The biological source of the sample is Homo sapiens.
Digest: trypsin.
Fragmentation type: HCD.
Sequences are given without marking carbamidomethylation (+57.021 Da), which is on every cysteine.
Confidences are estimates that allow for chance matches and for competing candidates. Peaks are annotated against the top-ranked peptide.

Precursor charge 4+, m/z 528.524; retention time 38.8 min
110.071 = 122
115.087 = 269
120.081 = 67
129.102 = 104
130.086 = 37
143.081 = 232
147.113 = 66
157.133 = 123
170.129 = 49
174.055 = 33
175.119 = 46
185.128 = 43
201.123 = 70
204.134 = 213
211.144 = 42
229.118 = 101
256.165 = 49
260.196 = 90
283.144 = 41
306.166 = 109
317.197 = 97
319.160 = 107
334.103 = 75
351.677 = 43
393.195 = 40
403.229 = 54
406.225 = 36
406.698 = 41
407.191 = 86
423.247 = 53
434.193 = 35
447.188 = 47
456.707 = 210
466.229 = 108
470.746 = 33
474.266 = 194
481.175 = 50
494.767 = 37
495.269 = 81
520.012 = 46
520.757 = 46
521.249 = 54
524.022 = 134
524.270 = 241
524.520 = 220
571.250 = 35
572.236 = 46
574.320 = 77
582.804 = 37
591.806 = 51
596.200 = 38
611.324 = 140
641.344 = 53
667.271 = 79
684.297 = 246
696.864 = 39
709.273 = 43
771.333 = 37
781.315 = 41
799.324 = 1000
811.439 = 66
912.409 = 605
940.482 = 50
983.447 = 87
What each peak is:
mz,ion
110.07,immonium H
175.12,y1
306.17,y5^2+
351.68,b5^2+
403.23,y3
406.23,y7^2+
406.70,b6-18^2+
407.19,b6-17^2+
434.19,b3-18
470.75,y8^2+
474.27,y4
520.76,b8-18^2+
521.25,b8-17^2+
524.02,prec-18^4+
524.27,prec-17^4+
524.52,prec-17^4+ M+1
571.25,b4-18
572.24,b4-17
582.80,y10-18^2+
591.81,y10^2+
611.32,y5
641.34,y11^2+
696.86,y12-17^2+
811.44,y7
940.48,y8
Candidate sequences:
  QWHHLQVEIESLHAVER (confident, 99%)
Molecular formula: C94H143N29O27
Matched intensity: 29%
Organism: Homo sapiens
Stretches of unproven order: Q1-L5, E8-I9, S11-L12, V15-E16